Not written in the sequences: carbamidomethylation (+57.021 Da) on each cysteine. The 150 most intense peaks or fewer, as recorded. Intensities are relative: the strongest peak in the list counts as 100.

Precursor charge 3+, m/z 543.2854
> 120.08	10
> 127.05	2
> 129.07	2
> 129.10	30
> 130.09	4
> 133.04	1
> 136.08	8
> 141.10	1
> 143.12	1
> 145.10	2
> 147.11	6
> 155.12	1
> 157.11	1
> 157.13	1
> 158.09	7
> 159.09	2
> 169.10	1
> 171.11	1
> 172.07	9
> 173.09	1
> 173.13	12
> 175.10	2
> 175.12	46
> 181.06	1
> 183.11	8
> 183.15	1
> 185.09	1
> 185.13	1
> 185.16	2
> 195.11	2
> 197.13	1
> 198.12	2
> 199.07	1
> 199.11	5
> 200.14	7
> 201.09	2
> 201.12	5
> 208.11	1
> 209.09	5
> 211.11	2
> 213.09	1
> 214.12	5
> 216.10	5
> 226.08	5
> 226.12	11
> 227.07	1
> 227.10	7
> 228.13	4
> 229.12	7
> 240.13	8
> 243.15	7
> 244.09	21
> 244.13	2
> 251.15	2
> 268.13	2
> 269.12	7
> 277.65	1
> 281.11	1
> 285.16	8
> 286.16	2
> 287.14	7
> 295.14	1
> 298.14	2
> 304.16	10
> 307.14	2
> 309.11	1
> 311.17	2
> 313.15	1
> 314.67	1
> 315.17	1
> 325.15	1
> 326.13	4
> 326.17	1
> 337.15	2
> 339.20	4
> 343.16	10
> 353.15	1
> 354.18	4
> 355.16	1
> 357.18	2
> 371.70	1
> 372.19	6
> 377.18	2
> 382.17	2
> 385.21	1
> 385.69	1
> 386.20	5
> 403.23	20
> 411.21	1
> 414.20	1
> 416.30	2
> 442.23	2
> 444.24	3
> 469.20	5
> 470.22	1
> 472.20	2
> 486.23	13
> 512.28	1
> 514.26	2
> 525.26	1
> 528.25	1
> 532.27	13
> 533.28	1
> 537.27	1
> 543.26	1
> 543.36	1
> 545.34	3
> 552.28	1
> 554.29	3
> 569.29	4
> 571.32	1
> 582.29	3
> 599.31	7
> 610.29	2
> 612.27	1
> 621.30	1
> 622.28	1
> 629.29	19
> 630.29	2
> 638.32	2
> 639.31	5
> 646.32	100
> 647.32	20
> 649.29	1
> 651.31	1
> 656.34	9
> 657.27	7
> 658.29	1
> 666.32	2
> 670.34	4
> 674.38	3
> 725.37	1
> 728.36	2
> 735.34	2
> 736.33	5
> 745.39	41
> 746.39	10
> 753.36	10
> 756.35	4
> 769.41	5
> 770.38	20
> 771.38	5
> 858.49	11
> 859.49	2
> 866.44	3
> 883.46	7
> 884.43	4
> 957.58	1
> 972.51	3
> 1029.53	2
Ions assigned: 175.12 y1, 304.16 y2, 403.23 y3, 532.27 y4, 646.32 y5, 745.39 y6, 972.51 y8, 1029.53 y9, 243.15 b2, 372.19 b3, 486.23 b4, 599.31 b5, 656.34 b6, 770.38 b7, 385.69 b7++, 883.46 b8, 442.23 b8++, 157.11 y1-H2O, 158.09 y1-NH3, 287.14 y2-NH3, 386.20 y3-NH3, 514.26 y4-H2O, 629.29 y5-NH3, 728.36 y6-NH3, 226.12 b2-NH3, 354.18 b3-H2O, 355.16 b3-NH3, 469.20 b4-NH3, 582.29 b5-NH3, 638.32 b6-H2O, 639.31 b6-NH3, 753.36 b7-NH3, 377.18 b7-NH3++, 866.44 b8-NH3, 571.32 a5, 143.12 IG-CO internal, 171.11 IG internal, 172.07 GN internal, 200.14 NI-CO internal, 211.11 EV-H2O internal, 214.12 VN internal, 216.10 EN-CO internal, 226.08 EN-H2O internal, 228.13 NI internal, 229.12 EV internal, 244.09 EN internal, 325.15 VNE-H2O internal, 343.16 VNE internal, 357.18 ENI internal, 414.20 ENIG internal, 472.20 NEVE internal, 533.28 y4 13C, 630.29 y5-NH3 13C, 647.32 y5 13C, 746.39 y6 13C, 771.38 b7 13C
Likeliest peptide: NKENIGNLVNEVER - secure, 99%
PTMs: none; Molecular formula: C67H114N22O25; Precursor mass error: +1.1 ppm; Cleavages seen: 12 of 13; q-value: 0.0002; From protein: Methyl-accepting chemotaxis protein (TDE_0484, Q73QF9); Location: 690-703; Species: Treponema denticola
Likely co-fragmented peptide: SIKDPEVLAEELKR (3+, m/z 542.97): 201.12 b2, 416.30 y3, 444.24 b4, 545.34 y4, 670.34 b6, 674.38 y5, 769.41 b7, 957.58 y8

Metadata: The sample originates from Treponema denticola ATCC 35405. Sample conditions: strain: ATCC 35405. Cleavage enzyme: trypsin. Recorded on Q Exactive.